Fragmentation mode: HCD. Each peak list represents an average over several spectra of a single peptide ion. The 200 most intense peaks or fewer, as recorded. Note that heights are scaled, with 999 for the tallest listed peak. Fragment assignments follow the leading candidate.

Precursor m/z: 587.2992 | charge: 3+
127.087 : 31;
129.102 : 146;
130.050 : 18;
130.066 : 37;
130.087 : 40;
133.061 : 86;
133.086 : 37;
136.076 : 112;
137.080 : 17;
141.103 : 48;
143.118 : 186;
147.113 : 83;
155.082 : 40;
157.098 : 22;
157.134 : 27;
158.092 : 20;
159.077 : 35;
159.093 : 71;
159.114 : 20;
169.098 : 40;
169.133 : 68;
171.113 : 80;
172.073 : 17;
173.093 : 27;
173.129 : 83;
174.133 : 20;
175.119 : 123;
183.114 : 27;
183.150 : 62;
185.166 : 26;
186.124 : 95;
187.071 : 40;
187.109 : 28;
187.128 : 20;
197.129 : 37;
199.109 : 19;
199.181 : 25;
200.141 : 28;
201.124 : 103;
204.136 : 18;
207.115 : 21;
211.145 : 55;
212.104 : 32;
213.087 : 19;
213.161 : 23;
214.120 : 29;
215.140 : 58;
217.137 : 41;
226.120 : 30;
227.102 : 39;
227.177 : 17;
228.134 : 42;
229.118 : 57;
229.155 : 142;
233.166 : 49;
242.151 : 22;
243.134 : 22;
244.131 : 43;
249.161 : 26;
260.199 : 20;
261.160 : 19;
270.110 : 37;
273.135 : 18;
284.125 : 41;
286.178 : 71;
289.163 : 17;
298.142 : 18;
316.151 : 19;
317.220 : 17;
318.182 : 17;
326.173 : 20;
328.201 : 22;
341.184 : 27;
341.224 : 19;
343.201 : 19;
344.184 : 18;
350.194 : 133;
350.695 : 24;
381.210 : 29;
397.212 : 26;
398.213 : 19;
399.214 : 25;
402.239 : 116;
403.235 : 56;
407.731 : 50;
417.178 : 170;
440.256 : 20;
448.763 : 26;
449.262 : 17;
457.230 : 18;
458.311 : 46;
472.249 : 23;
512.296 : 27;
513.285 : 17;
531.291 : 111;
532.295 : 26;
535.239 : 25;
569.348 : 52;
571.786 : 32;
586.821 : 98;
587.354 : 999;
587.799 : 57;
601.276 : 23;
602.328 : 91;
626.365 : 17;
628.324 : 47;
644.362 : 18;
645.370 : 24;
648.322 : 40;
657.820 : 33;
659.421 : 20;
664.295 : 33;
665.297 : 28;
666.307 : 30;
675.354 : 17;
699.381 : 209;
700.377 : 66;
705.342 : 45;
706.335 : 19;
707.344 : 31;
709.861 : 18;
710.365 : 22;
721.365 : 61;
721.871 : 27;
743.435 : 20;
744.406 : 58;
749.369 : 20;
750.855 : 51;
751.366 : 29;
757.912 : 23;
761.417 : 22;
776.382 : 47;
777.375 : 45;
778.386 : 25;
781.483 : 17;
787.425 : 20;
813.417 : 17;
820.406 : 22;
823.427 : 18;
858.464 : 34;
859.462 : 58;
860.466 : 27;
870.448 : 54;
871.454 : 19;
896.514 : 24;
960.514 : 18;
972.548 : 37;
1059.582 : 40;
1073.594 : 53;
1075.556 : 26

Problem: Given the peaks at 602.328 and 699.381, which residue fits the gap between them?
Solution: That is a gap of 97.053, so it matches proline (P) (residue mass 97.053).

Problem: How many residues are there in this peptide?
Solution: It has 16 residues.

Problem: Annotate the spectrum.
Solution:
y1 +R 175.119
y2 +N 289.163
y4 +EI 531.291
y5 +A 602.328
y6 +P 699.381
y6 2+ 350.194
y7 +N 813.417
y8 +G 870.448
b2 +GI 171.113
b3 +A 242.151
b4 +T 343.201
y1-NH3 158.092
y4-H2O 513.285
y13-NH3 2+ 751.366
a2 143.118
IAT internal 286.178
PAE internal 298.142
y6 2+ isotope 350.695
y4 isotope 532.295
y6 isotope 700.377
y8 isotope 871.454

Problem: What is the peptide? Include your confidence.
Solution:
- GIATC[+119.0041]VLLGNPAEINR (0.99)